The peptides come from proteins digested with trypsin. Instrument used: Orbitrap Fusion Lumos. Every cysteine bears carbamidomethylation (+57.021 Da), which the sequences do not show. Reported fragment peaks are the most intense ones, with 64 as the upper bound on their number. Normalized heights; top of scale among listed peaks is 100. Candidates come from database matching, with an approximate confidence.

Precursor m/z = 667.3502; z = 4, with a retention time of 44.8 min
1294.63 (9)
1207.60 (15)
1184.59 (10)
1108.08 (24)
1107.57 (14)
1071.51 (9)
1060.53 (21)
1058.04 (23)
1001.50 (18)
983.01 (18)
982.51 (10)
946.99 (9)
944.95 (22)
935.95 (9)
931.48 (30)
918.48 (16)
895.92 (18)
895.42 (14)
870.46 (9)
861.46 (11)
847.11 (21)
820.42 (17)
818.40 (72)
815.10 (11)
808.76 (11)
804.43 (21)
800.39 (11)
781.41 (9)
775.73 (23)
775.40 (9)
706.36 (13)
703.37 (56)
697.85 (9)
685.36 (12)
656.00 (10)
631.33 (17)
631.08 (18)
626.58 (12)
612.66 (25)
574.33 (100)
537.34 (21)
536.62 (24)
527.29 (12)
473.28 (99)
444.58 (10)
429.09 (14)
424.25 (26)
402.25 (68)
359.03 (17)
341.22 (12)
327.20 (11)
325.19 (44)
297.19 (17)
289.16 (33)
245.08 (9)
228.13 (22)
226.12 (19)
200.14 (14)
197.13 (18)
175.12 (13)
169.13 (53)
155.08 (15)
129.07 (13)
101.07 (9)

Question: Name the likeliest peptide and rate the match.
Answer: AGPVQVLIVKDDHSFELDETALNR
P(correct): 0.99
Close rivals: n/a

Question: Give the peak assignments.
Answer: 101.07 = a2, 129.07 = b2, 155.08 = int. GP, 169.13 = int. PV-CO, 175.12 = y1, 197.13 = int. PV, 200.14 = int. VQ-CO, 226.12 = b3, 228.13 = int. VQ, 245.08 = int. DE, 289.16 = y2, 297.19 = a4, 325.19 = b4, 327.20 = int. VQV, 341.22 = int. QVL, 402.25 = y3, 424.25 = int. PVQV, 473.28 = y4, 537.34 = int. PVQVL, 574.33 = y5, 685.36 = y6-H2O, 703.37 = y6, 781.41 = y20 3+, 800.39 = y7-H2O, 818.40 = y7, 895.42 = y15 2+, 895.92 = y15 2+ isotope, 931.48 = y8, 935.95 = y16-H2O 2+, 944.95 = y16 2+, 982.51 = b18 2+, 983.01 = b18 2+ isotope, 1001.50 = y17 2+, 1058.04 = y18 2+, 1060.53 = y9, 1107.57 = y19 2+, 1108.08 = y19 2+ isotope, 1207.60 = y10, 1294.63 = y11

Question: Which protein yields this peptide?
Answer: Atlastin-1 (ATL1, Q8WXF7), residues 32 to 55.

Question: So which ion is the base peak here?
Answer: The identity of the m/z 574.33 peak is y5: the last 5 residues (TALNR), charge 1+.

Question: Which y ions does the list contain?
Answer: y1, y2, y3, y4, y5, y6, y7, y8, y9, y10, y11, y15, y16, y17, y18, y19 and y20.

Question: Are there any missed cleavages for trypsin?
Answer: 1, on the C-terminal side of K10.